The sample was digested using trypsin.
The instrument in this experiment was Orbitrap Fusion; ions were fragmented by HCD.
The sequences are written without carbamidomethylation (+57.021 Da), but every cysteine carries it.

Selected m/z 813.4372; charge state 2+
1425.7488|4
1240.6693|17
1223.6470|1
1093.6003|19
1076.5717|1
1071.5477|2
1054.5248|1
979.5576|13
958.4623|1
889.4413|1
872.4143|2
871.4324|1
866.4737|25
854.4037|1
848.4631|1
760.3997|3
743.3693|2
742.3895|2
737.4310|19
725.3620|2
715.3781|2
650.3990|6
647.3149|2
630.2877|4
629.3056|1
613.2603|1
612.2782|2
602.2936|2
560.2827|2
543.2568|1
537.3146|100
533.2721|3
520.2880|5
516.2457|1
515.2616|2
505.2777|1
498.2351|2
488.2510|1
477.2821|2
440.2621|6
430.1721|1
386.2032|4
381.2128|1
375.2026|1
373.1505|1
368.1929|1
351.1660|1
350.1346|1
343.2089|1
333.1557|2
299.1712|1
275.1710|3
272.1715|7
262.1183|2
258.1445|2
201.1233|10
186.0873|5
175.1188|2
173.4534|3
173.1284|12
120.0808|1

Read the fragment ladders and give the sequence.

With m/z 813.4372 and charge 2+, the precursor has a neutral mass of 1624.860 Da.

Beginning at water plus a proton (19.018), read the y ions from the C-terminus:
y1 175.1188: +156.1010 = R
y2 272.1715: +97.0527 = P
y3 343.2089: +71.0374 = A
y4 440.2621: +97.0532 = P
y5 537.3146: +97.0525 = P
y6 650.3990: +113.0844 = L/I
y7 737.4310: +87.0320 = S
y8 866.4737: +129.0427 = E
y9 979.5576: +113.0839 = L/I
y10 1093.6003: +114.0427 = N
y11 1240.6693: +147.0690 = F
y13 1425.7488: +185.0795 = perhaps A + N, or G + Q (order unknown)
From the last y ion to the intact peptide (MH+): 200.12 = perhaps L/I + S, or T + V (order unknown)

b series, read from the N-terminus, starting from a proton (1.007):
b2 201.1233: +200.1160 = perhaps L/I + S, or T + V (order unknown)
b3 258.1445: +57.0212 = G
b4 386.2032: +128.0587 = Q
b5 533.2721: +147.0689 = F
b6 647.3149: +114.0428 = N
b7 760.3997: +113.0848 = L/I
b8 889.4413: +129.0416 = E

From these steps alone: (200.1160 Da)GQFNLESLPPAPR. Read L as L or I.

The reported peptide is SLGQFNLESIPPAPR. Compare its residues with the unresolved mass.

SL weighs 200.116, for the gap of 200.1160.
The peptide's calculated mass is 1624.857 Da.

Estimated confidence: almost certain
Peaks accounted for: immonium F (120.0808); a2 (173.1284); y1 (175.1188); internal-GQ (186.0873); b2 (201.1233); b3 (258.1445); internal-FN (262.1183); y2 (272.1715); internal-LGQ (299.1712); internal-GQF (333.1557); y3 (343.2089); b4-H2O (368.1929); internal-FNL (375.2026); b4 (386.2032); y4 (440.2621); a5 (505.2777); b5-H2O (515.2616); b5-NH3 (516.2457); y5-NH3 (520.2880); b5 (533.2721); y5 (537.3146); b6-H2O (629.3056); b6-NH3 (630.2877); b6 (647.3149); y6 (650.3990); y7 (737.4310); b7-H2O (742.3895); b7-NH3 (743.3693); b7 (760.3997); y8-H2O (848.4631); y8 (866.4737); b8-H2O (871.4324); b8-NH3 (872.4143); b8 (889.4413); b9-H2O (958.4623); y9 (979.5576); b10-H2O (1071.5477); y10-NH3 (1076.5717); y10 (1093.6003); y11-NH3 (1223.6470); y11 (1240.6693); y13 (1425.7488)